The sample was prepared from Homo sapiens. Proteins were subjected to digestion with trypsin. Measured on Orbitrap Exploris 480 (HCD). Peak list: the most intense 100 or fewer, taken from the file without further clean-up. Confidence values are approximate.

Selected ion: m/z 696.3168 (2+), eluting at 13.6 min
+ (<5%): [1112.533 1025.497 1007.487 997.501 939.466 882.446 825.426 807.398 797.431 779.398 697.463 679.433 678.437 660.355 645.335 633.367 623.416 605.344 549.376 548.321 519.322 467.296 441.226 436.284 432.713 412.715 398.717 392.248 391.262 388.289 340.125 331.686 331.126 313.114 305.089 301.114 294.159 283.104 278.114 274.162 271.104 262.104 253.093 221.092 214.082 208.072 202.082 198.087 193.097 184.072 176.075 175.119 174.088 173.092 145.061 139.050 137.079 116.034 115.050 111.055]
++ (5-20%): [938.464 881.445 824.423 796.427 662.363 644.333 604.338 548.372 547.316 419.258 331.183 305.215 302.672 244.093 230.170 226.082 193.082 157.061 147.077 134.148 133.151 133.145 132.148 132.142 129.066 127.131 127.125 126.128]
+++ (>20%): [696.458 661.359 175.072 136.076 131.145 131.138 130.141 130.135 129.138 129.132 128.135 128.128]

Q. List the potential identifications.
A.
1. [TMTpro]-NQGGYGGSSSSS, probability 99%

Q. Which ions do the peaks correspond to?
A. 115.050 int(GG), 126.128 reporter ion, 127.125 reporter ion, 127.131 reporter ion, 128.128 reporter ion, 128.135 reporter ion, 129.132 reporter ion, 129.138 reporter ion, 130.135 reporter ion, 130.141 reporter ion, 131.138 reporter ion, 131.145 reporter ion, 132.142 reporter ion, 132.148 reporter ion, 133.145 reporter ion, 133.151 reporter ion, 134.148 reporter ion, 136.076 imm. Y, 137.079 imm. Y 13C, 145.061 int(GS), 175.072 y2-18, 176.075 y2-18 13C, 184.072 int(GGS-18), 193.082 y2, 193.097 int(GY-28), 202.082 int(GGS), 221.092 int(GY), 262.104 y3-18, 278.114 int(GGY), 305.215 intact tag, 391.262 a1, 419.258 b1, 519.322 a2, 547.316 b2, 548.321 b2 13C, 604.338 b3, 605.344 b3 13C, 633.367 a4, 644.333 b4-17, 645.335 b4-17 13C, 661.359 b4, 662.363 b4 13C, 796.427 a5, 797.431 a5 13C, 807.398 b5-17, 824.423 b5, 825.426 b5 13C, 881.445 b6, 882.446 b6 13C, 938.464 b7, 939.466 b7 13C, 997.501 a8, 1007.487 b8-18, 1025.497 b8, 1112.533 b9

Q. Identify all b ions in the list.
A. b1, b2, b3, b4, b5, b6, b7, b8 and b9.